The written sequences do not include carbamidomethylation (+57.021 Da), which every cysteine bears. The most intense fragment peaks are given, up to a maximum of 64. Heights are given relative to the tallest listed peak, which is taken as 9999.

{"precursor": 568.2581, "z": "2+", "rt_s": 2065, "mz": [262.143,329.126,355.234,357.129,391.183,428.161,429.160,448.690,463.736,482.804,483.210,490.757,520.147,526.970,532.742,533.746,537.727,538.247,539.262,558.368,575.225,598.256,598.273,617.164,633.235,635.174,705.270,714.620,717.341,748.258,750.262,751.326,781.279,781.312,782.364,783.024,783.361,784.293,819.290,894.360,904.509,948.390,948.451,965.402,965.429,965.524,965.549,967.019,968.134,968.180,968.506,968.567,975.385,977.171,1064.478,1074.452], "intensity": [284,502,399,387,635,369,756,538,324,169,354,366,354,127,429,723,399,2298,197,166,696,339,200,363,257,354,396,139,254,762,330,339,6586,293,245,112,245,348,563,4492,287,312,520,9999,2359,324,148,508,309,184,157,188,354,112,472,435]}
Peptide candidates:
#1 AVALY[Phospho]FEDK (confident)
PTMs: phosphorylation on Y5 | Theoretical neutral mass: 1134.4998 Da | Observed mass: 1134.502 Da | Residues whose order the peaks leave open: D8-K9
Identified fragments: 262.14: y2, 391.18: y3, 538.25: y4, 781.28: y5, 894.36: y6, 965.40: y7, 483.21: y7^2, 1064.48: y8, 532.74: y8^2, 355.23: b4, 598.26: b5, 948.39: y7-17, 428.16: internal-ALY[Phospho], 520.15: internal-Y[Phospho]FE, 575.23: internal-ALY[Phospho]F, 633.24: internal-LY[Phospho]FE, 635.17: internal-Y[Phospho]FED

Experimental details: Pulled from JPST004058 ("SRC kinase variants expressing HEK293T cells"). Derived from Homo sapiens. Sample details: strain: HEK293T; material: cell lysate; extract: TiO2 phosphopeptide enrichment. Proteolysis: trypsin.